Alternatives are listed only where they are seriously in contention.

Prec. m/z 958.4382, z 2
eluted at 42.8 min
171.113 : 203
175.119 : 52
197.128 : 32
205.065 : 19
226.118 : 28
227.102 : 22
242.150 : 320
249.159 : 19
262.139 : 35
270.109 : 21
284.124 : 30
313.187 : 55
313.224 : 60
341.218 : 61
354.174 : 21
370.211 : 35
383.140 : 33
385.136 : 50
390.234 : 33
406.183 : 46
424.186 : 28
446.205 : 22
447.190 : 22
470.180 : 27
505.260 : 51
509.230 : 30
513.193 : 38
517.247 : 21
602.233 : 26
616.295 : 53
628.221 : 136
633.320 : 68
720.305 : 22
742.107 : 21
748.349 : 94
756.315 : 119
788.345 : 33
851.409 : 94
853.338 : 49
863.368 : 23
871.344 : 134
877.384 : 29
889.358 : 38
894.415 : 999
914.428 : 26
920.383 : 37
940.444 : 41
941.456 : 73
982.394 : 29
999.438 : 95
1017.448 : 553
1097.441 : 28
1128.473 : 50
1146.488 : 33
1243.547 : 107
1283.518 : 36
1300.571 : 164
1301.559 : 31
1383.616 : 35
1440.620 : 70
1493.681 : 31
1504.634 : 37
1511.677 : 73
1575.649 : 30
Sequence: AVAVAGM(+15.99)GPEPGDDQDKDK
Confidence: almost certain, 99%
Modified residues: oxidation on M7; Calculated monoisotopic mass: 1914.8629 Da; Cleavages seen: 15 of 18; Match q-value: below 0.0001; From protein: Cytosol aminopeptidase domain-containing protein (g.27273, A0A1B6GLC1); Observed mass: 1914.862 Da
Marked peaks:
| m/z | ion |
|---|---|
| 171.113 | b2 |
| 205.065 | internal-GM(+15.99) |
| 227.102 | internal-PE |
| 242.150 | b3 |
| 262.139 | y2 |
| 270.109 | internal-PGD |
| 284.124 | internal-GPE |
| 313.224 | a4 |
| 341.218 | b4 |
| 385.136 | internal-PGDD |
| 390.234 | y3 |
| 505.260 | y4 |
| 509.230 | y9(2+) |
| 513.193 | internal-PGDDQ |
| 616.295 | y5-NH3 |
| 628.221 | internal-PGDDQD |
| 633.320 | y5 |
| 748.349 | y6 |
| 788.345 | y15(2+) |
| 863.368 | y7 |
| 920.383 | y8 |
| 999.438 | y9-H2O |
| 1017.448 | y9 |
| 1128.473 | y10-H2O |
| 1146.488 | y10 |
| 1243.547 | y11 |
| 1283.518 | y12-NH3 |
| 1300.571 | y12 |
| 1440.620 | y14-CH4SO |
| 1504.634 | y14 |
| 1575.649 | y15 |

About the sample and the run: Sample conditions: organism: Cuerna striata; material: spermatostyles (pooled from several males); extract: SDS-PAGE gel slice, in-gel tryptic digest; fraction: gel slice 3. Proteolysis was carried out with trypsin. Instrument used: Orbitrap Fusion Lumos.